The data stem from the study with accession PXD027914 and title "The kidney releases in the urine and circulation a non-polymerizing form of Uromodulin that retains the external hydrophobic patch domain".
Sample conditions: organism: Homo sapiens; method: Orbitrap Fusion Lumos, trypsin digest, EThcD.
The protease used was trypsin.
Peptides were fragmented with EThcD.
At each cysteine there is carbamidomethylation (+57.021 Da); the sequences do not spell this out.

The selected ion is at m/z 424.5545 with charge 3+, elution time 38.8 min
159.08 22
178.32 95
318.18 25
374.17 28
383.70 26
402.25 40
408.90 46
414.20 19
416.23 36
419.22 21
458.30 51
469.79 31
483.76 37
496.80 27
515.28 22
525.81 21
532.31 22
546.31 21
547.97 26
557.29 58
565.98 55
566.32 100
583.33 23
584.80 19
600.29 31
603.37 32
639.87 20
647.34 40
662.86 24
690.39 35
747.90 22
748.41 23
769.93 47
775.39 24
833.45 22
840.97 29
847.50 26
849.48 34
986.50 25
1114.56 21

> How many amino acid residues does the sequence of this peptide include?
13 residues.

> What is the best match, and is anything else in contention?
1. SAFSLASAPHAGR - confident, 99%

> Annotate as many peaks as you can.
383.70: y8^2+ | 483.76: y10^2+ | 557.29: y11^2+ | 584.80: z12^2+ | 159.08: b2 | 986.50: c10 | 1114.56: c12

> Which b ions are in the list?
b2.